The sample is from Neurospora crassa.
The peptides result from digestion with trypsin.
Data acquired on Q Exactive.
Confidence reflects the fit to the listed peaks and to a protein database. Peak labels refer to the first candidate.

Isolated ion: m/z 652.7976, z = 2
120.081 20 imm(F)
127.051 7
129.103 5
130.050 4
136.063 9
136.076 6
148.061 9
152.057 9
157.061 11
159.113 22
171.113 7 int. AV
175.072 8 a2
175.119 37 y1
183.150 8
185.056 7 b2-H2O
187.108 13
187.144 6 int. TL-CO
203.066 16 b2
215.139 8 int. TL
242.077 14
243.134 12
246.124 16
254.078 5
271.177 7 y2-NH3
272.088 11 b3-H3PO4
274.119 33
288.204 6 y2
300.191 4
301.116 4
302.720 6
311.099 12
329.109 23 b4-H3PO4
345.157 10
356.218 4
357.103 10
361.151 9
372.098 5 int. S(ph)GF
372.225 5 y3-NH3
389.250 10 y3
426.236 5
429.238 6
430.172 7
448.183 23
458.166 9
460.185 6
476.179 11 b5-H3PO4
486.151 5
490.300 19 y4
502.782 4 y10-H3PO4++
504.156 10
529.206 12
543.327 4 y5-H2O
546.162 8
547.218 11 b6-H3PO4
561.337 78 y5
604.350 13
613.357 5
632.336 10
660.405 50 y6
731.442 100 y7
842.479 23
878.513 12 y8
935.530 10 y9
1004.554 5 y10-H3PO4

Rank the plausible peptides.
* SDS(ph)GFAVATTLR - 99%

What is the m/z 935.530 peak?
The ion y9 gives the peak at m/z 935.530; it corresponds to the last 9 residues (GFAVATTLR), charge 1+.